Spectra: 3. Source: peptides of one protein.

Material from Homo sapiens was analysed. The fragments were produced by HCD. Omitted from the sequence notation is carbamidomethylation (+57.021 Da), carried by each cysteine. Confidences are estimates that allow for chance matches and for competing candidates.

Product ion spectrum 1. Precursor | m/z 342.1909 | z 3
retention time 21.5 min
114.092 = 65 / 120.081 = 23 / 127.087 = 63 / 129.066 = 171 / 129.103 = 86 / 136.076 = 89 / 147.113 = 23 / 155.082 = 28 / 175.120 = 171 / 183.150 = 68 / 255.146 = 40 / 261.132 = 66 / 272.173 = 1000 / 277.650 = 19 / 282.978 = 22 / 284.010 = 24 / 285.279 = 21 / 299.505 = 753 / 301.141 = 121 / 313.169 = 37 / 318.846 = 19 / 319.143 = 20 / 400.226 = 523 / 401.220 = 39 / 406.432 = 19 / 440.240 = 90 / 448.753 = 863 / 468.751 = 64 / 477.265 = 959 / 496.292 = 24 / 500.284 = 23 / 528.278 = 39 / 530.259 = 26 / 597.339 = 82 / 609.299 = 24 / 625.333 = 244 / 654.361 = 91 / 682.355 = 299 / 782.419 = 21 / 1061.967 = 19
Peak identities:
| m/z | ion |
|---|---|
| 175.120 | y1 |
| 272.173 | y2 |
| 401.220 | y3 |
| 530.259 | y4 |
| 400.226 | y6++ |
| 448.753 | y7++ |
| 299.505 | y7+++ |
| 477.265 | y8++ |
| 129.066 | b2 |
| 255.146 | y2-NH3 |
| 782.419 | y6-NH3 |
| 440.240 | y7-NH3++ |
| 468.751 | y8-NH3++ |
| 127.087 | int(GP-CO) |
| 155.082 | int(GP) |
| 496.292 | int(PIRE) |
| 528.278 | int(IREE) |
| 625.333 | int(PIREE) |
Candidates:
1) AGPIREEPR, 99%

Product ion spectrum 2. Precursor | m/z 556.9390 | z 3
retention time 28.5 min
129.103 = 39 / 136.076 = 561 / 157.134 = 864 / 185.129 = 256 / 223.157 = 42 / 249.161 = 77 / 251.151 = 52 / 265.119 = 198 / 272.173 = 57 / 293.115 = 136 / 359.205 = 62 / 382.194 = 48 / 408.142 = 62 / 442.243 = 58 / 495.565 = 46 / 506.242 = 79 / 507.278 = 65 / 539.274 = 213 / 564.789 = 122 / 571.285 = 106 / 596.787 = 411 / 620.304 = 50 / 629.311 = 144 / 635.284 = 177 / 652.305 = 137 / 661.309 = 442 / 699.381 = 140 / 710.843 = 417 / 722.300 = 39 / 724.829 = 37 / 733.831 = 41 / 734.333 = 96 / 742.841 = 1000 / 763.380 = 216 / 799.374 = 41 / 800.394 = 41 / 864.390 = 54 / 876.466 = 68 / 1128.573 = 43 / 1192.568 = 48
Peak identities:
| m/z | ion |
|---|---|
| 272.173 | y2 |
| 359.205 | y3 |
| 506.242 | y4 |
| 635.284 | y5 |
| 763.380 | y6 |
| 382.194 | y6++ |
| 876.466 | y7 |
| 539.274 | y9++ |
| 1192.568 | y10 |
| 596.787 | y10++ |
| 661.309 | y11++ |
| 742.841 | y12++ |
| 495.565 | y12+++ |
| 185.129 | b2 |
| 442.243 | y4-CH4SO |
| 571.285 | y5-CH4SO |
| 699.381 | y6-CH4SO |
| 507.278 | y9-CH4SO++ |
| 1128.573 | y10-CH4SO |
| 564.789 | y10-CH4SO++ |
| 629.311 | y11-CH4SO++ |
| 652.305 | y11-H2O++ |
| 710.843 | y12-CH4SO++ |
| 733.831 | y12-H2O++ |
| 734.333 | y12-NH3++ |
| 157.134 | a2 |
| 265.119 | int(YE-CO) |
| 293.115 | int(YE) |
| 408.142 | int(YED) |
| 136.076 | imm(Y) |
Candidates:
1) ALYEDSNIKEM(+15.99)SPR, 99%

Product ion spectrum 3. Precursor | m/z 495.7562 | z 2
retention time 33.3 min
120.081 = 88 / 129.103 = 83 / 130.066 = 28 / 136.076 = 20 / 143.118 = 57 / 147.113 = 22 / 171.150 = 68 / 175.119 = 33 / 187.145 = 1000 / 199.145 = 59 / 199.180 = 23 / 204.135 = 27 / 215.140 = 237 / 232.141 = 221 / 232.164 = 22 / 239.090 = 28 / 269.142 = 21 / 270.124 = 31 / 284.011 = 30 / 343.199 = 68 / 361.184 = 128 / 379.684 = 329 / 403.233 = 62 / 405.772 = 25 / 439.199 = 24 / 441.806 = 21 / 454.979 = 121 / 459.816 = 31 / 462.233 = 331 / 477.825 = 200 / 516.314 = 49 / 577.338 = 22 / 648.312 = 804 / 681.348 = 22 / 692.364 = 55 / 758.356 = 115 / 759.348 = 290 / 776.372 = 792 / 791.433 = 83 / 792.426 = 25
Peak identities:
| m/z | ion |
|---|---|
| 175.119 | y1 |
| 232.141 | y2 |
| 361.184 | y3 |
| 462.233 | y4 |
| 648.312 | y5 |
| 776.372 | y6 |
| 215.140 | b2 |
| 343.199 | b3 |
| 758.356 | y6-H2O |
| 759.348 | y6-NH3 |
| 379.684 | y6-H2O++ |
| 187.145 | a2 |
Candidates:
1) TLQWTEGR, 99%

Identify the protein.
IQ domain-containing protein C (IQCC, Q4KMZ1).

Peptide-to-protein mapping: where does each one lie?
TLQWTEGR (46-53), AGPIREEPR (199-207), ALYEDSNIKEMSPR (344-357).

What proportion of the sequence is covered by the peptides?
Coverage: 31 of 466 residues, 7%.